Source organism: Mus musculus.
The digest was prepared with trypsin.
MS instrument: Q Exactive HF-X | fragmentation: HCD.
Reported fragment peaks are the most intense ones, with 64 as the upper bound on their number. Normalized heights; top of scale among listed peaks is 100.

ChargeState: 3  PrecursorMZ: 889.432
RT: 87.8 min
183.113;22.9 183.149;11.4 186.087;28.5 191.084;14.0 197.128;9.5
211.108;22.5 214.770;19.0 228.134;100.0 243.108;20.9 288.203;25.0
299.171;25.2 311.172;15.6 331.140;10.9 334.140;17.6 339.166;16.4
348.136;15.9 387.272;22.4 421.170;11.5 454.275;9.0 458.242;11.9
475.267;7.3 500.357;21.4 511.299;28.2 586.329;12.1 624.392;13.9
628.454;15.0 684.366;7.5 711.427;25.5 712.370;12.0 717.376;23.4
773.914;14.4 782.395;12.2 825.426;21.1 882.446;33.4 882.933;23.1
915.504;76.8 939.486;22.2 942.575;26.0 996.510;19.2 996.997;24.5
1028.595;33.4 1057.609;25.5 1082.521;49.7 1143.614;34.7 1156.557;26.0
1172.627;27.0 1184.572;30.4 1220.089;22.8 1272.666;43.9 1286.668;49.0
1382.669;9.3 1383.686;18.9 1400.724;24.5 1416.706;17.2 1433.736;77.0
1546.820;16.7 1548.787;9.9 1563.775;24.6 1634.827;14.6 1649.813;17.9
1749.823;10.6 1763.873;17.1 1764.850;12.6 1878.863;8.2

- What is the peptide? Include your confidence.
  INAGFGDDLNCIFNDDNAEKLVLR - 0.99

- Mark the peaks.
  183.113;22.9 [?] 183.149;11.4 [?] 186.087;28.5 [internal-NA] 191.084;14.0 [?] 197.128;9.5 [?]
211.108;22.5 [b2-NH3] 214.770;19.0 [?] 228.134;100.0 [b2] 243.108;20.9 [internal-NAG] 288.203;25.0 [y2]
299.171;25.2 [b3] 311.172;15.6 [?] 331.140;10.9 [?] 334.140;17.6 [?] 339.166;16.4 [b4-NH3]
348.136;15.9 [?] 387.272;22.4 [y3] 421.170;11.5 [?] 454.275;9.0 [?] 458.242;11.9 [?]
475.267;7.3 [?] 500.357;21.4 [y4] 511.299;28.2 [?] 586.329;12.1 [?] 624.392;13.9 [?]
628.454;15.0 [y5] 684.366;7.5 [?] 711.427;25.5 [?] 712.370;12.0 [?] 717.376;23.4 [y12++]
773.914;14.4 [y13++] 782.395;12.2 [?] 825.426;21.1 [y14++] 882.446;33.4 [y15++] 882.933;23.1 [?]
915.504;76.8 [?] 939.486;22.2 [?] 942.575;26.0 [y8] 996.510;19.2 [y17++] 996.997;24.5 [?]
1028.595;33.4 [?] 1057.609;25.5 [y9] 1082.521;49.7 [y19++] 1143.614;34.7 [?] 1156.557;26.0 [?]
1172.627;27.0 [y10] 1184.572;30.4 [y21++] 1220.089;22.8 [y22++] 1272.666;43.9 [?] 1286.668;49.0 [y11]
1382.669;9.3 [?] 1383.686;18.9 [?] 1400.724;24.5 [?] 1416.706;17.2 [y12-NH3] 1433.736;77.0 [y12]
1546.820;16.7 [y13] 1548.787;9.9 [?] 1563.775;24.6 [?] 1634.827;14.6 [?] 1649.813;17.9 [y14]
1749.823;10.6 [?] 1763.873;17.1 [y15] 1764.850;12.6 [?] 1878.863;8.2 [?]

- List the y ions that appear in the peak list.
  y2, y3, y4, y5, y8, y9, y10, y11, y12, y13, y14, y15, y17, y19, y21 and y22.

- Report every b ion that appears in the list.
  b2 and b3.